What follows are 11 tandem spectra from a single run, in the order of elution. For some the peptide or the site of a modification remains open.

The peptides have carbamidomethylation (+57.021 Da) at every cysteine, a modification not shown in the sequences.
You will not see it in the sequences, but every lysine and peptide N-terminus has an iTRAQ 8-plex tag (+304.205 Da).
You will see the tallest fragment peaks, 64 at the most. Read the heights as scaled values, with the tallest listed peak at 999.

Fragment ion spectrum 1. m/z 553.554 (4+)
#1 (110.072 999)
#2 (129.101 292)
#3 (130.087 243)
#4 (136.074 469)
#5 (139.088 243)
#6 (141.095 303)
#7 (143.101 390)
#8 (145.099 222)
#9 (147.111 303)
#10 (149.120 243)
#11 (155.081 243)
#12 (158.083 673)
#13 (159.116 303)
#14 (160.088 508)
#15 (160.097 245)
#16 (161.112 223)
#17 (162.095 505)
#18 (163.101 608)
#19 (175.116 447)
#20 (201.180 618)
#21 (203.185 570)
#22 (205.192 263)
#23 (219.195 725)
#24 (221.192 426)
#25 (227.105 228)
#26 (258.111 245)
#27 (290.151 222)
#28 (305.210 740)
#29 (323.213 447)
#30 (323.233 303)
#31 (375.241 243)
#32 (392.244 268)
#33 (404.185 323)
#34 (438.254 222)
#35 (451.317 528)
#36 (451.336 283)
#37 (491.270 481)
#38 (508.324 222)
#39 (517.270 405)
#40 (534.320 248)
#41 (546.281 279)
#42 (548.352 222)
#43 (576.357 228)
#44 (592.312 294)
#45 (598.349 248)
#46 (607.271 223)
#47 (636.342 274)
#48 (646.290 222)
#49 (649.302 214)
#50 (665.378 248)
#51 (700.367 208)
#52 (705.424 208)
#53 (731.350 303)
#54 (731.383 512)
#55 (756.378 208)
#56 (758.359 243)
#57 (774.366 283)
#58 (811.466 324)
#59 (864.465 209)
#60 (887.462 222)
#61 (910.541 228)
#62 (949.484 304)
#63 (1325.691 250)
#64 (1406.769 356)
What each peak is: y1 (175.116), y2 (290.151), tag ion (305.210), b1 (392.244), y3 (404.185), y4 (517.270), b4^2 (534.320), b5^2 (598.349), y6-18 (756.378), y6 (774.366), y7 (887.462)
Shortlist:
1) SNEKQELQELNDR: 90%
Monoisotopic mass: 2210.1752 Da; Neutral mass: 2210.187 Da

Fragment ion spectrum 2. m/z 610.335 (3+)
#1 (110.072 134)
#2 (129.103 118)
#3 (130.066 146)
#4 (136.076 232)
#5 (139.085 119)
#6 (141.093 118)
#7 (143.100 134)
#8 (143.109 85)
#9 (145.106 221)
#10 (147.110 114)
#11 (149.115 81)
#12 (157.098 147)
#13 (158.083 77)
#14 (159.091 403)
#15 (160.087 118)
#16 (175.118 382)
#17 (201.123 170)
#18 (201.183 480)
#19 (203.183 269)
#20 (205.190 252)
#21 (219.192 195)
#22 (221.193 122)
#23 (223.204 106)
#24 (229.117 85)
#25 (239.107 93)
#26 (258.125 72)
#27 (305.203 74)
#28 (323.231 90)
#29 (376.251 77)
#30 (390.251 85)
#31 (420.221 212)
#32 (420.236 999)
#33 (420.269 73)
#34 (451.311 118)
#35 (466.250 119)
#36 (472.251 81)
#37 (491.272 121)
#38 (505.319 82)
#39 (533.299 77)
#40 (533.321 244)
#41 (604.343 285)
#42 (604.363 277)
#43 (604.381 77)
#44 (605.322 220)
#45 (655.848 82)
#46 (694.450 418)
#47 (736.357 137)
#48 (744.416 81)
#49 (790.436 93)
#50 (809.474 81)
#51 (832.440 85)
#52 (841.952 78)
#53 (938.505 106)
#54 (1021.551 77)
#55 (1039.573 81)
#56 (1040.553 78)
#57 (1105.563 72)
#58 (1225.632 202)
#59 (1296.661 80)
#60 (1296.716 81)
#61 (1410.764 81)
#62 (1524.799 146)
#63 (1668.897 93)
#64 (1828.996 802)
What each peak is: immonium W (159.091), y1 (175.118), b1 (420.236), IAWT internal (472.251), a2 (505.319), b2 (533.321), prec-18^3 (604.343), b3 (604.363), y3 (694.450), b4 (790.436), y4 (809.474), y5 (938.505), y6-18 (1021.551), y6 (1039.573), y7 (1225.632), y8 (1296.661), prec (1828.996)
Shortlist:
1) DIAWTEDSKR: 99%
Monoisotopic mass: 1827.9940 Da; Neutral mass: 1827.983 Da

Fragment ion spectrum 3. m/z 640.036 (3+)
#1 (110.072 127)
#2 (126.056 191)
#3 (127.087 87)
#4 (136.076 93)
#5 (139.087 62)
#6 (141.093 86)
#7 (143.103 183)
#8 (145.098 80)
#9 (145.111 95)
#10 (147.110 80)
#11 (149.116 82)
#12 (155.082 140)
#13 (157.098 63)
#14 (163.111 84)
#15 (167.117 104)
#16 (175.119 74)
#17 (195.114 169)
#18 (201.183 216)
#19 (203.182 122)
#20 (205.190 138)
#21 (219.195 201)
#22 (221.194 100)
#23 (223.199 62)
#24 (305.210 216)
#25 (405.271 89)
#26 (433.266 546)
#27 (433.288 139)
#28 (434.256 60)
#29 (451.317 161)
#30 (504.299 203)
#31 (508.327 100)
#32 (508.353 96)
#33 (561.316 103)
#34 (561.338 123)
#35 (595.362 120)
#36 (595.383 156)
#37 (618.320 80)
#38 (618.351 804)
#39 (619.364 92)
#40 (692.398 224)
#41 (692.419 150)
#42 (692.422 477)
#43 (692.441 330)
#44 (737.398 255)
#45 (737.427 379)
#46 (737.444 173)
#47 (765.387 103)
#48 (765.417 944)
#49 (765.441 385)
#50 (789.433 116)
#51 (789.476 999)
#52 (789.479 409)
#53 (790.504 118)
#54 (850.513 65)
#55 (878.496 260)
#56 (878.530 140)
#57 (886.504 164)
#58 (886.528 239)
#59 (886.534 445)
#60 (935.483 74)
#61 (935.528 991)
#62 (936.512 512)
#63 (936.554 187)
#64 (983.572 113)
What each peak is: GP-28 internal (127.087), GP internal (155.082), tag ion (305.210), a1 (405.271), b1 (433.266), y1 (451.317), b2 (504.299), b3 (561.338), y3 (595.362), b4 (618.351), y4 (692.422), a5 (737.427), b5 (765.417), y5 (789.476), b6 (878.496), y6 (886.528), b7 (935.528), y7 (983.572)
Shortlist:
1) QAGGFLGPPPPSGK: 99%
Monoisotopic mass: 1917.0934 Da; Neutral mass: 1917.086 Da

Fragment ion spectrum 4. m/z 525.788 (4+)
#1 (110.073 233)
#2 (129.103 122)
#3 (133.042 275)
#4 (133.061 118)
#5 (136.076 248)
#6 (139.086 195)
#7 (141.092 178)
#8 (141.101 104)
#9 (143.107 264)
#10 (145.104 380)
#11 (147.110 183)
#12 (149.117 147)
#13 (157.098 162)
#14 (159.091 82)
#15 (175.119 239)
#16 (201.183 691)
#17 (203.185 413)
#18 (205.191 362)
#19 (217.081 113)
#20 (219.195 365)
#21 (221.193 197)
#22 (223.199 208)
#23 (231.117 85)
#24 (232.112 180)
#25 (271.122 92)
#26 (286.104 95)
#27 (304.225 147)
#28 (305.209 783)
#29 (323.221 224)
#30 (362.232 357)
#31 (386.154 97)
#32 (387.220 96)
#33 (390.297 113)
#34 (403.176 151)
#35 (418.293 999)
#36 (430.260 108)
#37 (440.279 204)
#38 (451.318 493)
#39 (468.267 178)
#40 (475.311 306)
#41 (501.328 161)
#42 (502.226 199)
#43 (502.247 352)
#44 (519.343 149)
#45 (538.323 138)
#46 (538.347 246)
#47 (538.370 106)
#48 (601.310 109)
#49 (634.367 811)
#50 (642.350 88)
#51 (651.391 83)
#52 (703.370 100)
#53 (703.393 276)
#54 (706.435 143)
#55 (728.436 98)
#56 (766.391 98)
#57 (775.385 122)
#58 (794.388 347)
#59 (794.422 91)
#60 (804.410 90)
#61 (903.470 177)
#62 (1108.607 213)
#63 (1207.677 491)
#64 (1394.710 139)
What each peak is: immonium C(cam) (133.042), tag ion (305.209), a1 (390.297), MRD internal (403.176), b1 (418.293), y1 (451.318), b2-18 (501.328), b2 (519.343), y2 (538.347), b3 (634.367), y4 (706.435), b4 (794.388), y7 (1108.607), y8 (1207.677), b9 (1394.710)
Shortlist:
1) LTDCVVMRDPASK: 99%
Monoisotopic mass: 2099.1329 Da; Neutral mass: 2099.123 Da

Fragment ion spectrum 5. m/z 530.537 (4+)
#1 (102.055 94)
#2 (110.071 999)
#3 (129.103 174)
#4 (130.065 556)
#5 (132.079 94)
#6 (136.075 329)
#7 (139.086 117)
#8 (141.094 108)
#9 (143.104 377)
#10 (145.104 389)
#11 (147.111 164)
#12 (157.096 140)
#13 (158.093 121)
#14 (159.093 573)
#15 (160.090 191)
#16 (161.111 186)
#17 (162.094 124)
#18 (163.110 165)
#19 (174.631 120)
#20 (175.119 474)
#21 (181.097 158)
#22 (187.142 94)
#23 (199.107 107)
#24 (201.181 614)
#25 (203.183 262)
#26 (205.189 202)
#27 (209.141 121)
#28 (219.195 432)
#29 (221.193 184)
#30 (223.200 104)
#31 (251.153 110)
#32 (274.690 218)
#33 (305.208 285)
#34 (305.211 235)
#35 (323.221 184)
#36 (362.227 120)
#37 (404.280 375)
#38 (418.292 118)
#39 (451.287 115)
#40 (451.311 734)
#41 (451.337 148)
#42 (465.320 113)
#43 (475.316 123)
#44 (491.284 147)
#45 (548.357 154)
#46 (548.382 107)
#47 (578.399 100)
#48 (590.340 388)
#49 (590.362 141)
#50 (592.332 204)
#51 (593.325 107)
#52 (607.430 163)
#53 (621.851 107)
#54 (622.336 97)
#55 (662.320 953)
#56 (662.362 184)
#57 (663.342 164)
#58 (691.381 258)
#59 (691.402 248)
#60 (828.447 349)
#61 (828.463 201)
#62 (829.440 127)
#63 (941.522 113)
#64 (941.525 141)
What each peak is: immonium Y (136.075), y1-17 (158.093), immonium W (159.093), y1 (175.119), tag ion (305.211), b1 (404.280), b2 (475.316), b3 (590.340), y7^2 (593.325), y2 (607.430), y8^2 (621.851)
Shortlist:
1) VADWTGATYQDKR: 98%
Monoisotopic mass: 2118.1319 Da; Neutral mass: 2118.119 Da

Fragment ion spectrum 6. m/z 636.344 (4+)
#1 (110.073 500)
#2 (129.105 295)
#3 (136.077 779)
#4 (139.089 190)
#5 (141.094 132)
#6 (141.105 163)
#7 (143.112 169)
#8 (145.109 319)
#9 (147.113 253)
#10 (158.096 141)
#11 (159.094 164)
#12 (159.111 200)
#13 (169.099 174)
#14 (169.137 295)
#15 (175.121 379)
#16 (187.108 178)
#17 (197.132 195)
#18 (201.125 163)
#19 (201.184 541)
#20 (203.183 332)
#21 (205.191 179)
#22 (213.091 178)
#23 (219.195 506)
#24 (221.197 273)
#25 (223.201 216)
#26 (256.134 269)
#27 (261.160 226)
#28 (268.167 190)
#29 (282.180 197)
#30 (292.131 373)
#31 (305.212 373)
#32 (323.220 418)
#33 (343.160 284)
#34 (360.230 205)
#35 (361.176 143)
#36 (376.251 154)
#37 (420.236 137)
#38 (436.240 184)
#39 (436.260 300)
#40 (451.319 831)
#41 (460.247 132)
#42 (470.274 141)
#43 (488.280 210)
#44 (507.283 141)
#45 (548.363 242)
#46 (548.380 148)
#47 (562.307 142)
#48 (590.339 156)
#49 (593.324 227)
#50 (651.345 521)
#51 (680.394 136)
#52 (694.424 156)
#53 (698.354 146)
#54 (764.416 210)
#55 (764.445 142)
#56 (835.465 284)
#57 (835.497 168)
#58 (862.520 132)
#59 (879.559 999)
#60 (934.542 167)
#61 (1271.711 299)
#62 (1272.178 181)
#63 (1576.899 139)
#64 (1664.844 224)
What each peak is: immonium H (110.073), immonium Y (136.077), y1 (175.121), tag ion (305.212), b3 (590.339), y5 (593.324)
Shortlist:
1) LDGYELPNSLPPHLVPPSHR: 60%
Neutral mass: 2541.347 Da

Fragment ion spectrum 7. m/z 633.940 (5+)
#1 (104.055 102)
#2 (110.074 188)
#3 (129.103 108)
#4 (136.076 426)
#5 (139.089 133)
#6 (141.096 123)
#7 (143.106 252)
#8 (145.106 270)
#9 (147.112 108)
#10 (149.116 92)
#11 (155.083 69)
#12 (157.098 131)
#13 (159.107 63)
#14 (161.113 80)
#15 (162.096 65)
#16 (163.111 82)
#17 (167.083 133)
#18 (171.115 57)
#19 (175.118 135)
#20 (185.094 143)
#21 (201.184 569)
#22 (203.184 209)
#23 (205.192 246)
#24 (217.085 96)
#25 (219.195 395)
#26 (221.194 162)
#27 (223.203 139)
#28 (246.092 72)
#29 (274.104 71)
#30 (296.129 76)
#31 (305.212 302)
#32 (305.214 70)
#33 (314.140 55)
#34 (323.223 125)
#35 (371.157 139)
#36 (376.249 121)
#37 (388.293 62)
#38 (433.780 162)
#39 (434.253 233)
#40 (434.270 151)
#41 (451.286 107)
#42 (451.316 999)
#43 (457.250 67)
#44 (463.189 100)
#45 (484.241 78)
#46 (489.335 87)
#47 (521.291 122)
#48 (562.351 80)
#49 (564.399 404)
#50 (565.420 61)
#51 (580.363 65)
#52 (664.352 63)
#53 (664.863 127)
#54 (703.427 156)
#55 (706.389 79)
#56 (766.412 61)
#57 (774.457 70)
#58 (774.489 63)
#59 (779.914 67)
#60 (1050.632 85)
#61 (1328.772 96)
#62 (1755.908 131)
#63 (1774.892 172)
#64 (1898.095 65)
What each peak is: immonium Y (136.076), SEG internal (274.104), tag ion (305.212), PSEG internal (371.157), b2^2 (433.780), b1 (434.253), y1 (451.316), PSEGL internal (484.241), y2 (564.399), b6^2 (664.863), b7-18^2 (706.389), b8^2 (779.914), b4 (1050.632), b10 (1774.892)
Shortlist:
1) EKPSYDTETDPSEGLMNVLK: 90%
Monoisotopic mass: 3164.6679 Da; Neutral mass: 3164.664 Da

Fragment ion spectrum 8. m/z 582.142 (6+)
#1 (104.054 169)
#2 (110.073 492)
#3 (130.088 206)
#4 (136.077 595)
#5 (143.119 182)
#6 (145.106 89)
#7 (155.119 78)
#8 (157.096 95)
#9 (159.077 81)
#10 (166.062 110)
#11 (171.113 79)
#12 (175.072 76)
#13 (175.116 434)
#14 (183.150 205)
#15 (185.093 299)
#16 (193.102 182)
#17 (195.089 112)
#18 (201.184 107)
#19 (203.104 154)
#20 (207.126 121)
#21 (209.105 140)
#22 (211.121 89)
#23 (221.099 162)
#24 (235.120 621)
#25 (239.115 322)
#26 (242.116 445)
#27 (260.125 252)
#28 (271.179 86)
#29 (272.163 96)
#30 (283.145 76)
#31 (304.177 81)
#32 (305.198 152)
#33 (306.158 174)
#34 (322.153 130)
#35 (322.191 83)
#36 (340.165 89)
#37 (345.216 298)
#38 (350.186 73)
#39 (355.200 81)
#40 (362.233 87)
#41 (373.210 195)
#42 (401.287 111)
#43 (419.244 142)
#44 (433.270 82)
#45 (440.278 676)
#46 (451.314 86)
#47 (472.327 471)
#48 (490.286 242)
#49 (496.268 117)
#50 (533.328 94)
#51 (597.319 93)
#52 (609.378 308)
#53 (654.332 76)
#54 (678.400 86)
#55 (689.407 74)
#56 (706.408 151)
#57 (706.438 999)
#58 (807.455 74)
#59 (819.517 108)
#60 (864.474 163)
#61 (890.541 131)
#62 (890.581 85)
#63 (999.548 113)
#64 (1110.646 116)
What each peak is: immonium M (104.054), immonium H (110.073), immonium Y (136.077), y1 (175.116), y2-17 (271.179), y5^2 (305.198), PHA internal (306.158), y3 (401.287), y4 (472.327), y5 (609.378), y6-17 (689.407), y6 (706.438), y7 (819.517), y8 (890.541), y10 (1110.646)
Shortlist:
1) TTGIVMDSGDGVTHTVPIYEGYALPHAILR: 90%
Monoisotopic mass: 3486.8124 Da; Neutral mass: 3486.808 Da

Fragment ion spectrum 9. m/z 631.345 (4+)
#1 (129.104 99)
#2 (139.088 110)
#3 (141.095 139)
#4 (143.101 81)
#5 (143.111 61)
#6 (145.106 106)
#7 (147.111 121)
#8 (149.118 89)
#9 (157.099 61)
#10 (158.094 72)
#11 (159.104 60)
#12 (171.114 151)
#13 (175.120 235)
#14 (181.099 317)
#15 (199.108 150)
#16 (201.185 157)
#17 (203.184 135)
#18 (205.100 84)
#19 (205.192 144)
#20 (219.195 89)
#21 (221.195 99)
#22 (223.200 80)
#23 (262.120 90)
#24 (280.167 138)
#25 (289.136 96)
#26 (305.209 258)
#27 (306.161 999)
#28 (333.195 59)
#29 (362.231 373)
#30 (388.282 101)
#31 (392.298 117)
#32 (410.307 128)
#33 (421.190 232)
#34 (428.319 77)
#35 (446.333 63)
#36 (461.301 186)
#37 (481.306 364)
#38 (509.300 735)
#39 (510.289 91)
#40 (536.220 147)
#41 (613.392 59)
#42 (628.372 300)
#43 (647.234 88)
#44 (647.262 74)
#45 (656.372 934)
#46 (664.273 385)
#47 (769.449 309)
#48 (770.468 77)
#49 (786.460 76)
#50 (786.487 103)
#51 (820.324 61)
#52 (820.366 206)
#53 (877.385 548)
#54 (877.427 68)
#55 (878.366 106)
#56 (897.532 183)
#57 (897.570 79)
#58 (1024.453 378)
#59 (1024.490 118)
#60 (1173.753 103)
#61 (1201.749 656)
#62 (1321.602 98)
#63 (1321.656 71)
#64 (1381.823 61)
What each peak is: GV-28 internal (129.104), GV internal (157.099), y1-17 (158.094), PT-28 internal (171.114), y1 (175.120), PT-18 internal (181.099), PT internal (199.108), FGG internal (262.120), y2-17 (289.136), y2 (306.161), b1 (362.231), y3 (421.190), a2 (481.306), b2 (509.300), y4 (536.220), a3 (628.372), y5-17 (647.234), b3 (656.372), y5 (664.273), b4 (769.449), y7 (820.366), y8 (877.385), y9 (1024.453), b5 (1201.749), y12 (1321.602), b7-18 (1381.823)
Shortlist:
1) GFFIKPTVFGGVQDDMR: 99%
Monoisotopic mass: 2521.3613 Da; Neutral mass: 2521.351 Da

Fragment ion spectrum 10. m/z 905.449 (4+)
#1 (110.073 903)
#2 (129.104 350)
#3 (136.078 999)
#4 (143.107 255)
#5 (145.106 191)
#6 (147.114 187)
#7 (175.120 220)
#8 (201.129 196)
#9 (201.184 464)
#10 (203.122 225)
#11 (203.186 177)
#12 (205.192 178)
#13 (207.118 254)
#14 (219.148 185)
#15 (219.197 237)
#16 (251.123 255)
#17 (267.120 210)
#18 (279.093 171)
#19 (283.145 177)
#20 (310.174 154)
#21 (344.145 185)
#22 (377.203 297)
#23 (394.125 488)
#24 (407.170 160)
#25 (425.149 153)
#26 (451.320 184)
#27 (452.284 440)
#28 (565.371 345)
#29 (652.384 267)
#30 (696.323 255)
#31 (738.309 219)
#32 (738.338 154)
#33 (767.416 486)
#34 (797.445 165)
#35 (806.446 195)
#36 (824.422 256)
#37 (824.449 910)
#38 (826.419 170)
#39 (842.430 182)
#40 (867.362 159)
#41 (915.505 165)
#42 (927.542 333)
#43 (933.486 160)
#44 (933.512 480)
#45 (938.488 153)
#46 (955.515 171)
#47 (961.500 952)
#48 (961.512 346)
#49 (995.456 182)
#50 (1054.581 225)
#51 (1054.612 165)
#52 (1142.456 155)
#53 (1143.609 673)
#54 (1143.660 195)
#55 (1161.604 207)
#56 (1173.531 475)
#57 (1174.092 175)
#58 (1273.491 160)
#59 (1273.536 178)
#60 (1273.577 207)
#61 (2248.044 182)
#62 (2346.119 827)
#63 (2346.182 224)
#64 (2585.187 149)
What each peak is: immonium H (110.073), y1 (175.120), y3 (377.203), b1 (452.284), b2 (565.371), b3 (652.384), y6 (738.338), b5-17 (806.446), y7 (867.362), b8-17 (1143.609), y17^2 (1173.531), y10 (1273.536), y17 (2346.119)
Shortlist:
1) FLSNGHVTIPGQQDKDMFQETMEAMR: 90%
Monoisotopic mass: 3617.7890 Da; Neutral mass: 3617.767 Da

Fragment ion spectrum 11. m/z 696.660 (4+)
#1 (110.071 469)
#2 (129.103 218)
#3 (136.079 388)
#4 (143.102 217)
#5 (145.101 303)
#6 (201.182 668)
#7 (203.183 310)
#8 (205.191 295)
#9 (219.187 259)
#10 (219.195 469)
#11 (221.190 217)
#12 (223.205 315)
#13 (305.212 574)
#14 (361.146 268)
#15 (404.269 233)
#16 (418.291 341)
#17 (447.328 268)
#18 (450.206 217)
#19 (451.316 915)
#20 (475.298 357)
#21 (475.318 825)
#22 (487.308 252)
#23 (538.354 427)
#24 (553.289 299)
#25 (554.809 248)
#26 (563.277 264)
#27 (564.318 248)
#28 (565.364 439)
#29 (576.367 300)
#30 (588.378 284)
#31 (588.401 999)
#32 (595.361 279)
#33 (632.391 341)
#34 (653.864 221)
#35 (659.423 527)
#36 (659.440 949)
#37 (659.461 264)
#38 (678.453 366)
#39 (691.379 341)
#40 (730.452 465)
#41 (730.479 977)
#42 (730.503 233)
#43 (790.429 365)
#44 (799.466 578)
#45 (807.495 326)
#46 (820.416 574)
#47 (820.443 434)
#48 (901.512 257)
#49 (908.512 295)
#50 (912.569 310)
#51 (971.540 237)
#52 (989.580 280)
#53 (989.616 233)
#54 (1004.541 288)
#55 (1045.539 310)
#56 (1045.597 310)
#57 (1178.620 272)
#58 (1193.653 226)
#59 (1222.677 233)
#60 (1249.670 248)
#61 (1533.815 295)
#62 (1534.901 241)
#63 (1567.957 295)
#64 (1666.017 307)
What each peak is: tag ion (305.212), y1 (451.316), b3 (576.367), b4 (691.379), b5 (820.443), b7 (1004.541), y8 (1567.957)
Shortlist:
1) SLADELALVDVLEDKLK: 90%
Monoisotopic mass: 2782.6460 Da; Neutral mass: 2782.611 Da

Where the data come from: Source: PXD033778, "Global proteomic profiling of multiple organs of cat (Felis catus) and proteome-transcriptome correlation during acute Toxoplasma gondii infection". The sample under study is from Felis catus. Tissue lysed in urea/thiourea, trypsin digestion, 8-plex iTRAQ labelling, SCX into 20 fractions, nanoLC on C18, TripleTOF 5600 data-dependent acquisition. Recorded for this sample: time: 7 days post-infection. enzyme=trypsin. The instrument in this experiment was TripleTOF 5600.